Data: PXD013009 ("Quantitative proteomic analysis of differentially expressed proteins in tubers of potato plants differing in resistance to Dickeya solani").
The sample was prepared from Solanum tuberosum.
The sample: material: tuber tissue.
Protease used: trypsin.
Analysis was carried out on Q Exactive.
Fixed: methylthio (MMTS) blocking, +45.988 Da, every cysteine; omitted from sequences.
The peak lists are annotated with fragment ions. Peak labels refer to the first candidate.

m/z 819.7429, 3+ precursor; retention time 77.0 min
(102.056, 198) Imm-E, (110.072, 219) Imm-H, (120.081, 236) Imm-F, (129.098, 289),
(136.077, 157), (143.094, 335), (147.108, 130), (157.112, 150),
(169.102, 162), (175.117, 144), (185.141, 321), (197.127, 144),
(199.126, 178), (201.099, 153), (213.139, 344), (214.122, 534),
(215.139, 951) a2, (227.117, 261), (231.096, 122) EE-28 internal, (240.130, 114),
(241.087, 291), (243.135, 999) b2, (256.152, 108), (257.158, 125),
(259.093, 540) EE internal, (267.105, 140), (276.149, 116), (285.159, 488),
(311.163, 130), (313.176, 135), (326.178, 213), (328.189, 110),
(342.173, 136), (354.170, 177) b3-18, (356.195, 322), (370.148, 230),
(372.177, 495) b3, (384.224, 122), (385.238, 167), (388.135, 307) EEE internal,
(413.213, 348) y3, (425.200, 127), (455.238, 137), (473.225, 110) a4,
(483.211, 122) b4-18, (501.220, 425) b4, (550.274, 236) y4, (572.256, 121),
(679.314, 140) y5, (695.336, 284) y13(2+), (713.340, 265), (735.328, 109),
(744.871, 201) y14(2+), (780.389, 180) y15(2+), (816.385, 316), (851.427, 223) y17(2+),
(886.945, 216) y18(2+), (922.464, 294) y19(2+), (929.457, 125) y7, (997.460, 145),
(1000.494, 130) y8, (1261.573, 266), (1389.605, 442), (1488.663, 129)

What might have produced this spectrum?
IEEEIAAAAAVGAGGFALHEHHEK [secure, 99%]

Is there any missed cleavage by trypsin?
It has none.

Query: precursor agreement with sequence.
Error in ppm: -0.6 (calculated m/z 819.7434).

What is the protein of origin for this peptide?
Ci21A protein (M1A8I6), residues 68 to 91; it is shared, with other genes numbering 1.

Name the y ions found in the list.
y3, y4, y5, y7, y8, y13, y14, y15, y17, y18 and y19.